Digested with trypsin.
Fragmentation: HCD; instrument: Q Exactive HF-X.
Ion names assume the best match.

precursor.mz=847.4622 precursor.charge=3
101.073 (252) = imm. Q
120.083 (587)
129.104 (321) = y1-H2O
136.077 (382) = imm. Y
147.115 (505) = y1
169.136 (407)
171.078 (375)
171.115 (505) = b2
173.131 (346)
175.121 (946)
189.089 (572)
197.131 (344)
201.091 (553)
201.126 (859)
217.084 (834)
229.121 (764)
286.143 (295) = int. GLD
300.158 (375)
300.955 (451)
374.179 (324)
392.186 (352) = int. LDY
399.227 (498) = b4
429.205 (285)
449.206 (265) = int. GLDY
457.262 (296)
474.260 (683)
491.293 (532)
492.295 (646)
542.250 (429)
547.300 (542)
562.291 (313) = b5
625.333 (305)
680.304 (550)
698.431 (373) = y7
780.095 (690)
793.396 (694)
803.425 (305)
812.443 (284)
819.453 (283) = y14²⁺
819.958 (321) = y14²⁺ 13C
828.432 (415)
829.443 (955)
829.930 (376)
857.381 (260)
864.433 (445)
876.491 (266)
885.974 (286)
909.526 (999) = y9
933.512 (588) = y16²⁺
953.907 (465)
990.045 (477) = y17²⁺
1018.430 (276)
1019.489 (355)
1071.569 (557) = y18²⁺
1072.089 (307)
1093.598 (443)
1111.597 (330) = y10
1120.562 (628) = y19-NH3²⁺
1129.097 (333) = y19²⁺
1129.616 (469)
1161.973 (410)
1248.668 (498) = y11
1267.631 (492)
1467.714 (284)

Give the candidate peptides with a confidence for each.
* LGLDYLDLYLIHW(+15.99)PNPAGVQVK (good)

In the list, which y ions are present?
y1, y7, y9, y10, y11, y14, y16, y17, y18 and y19.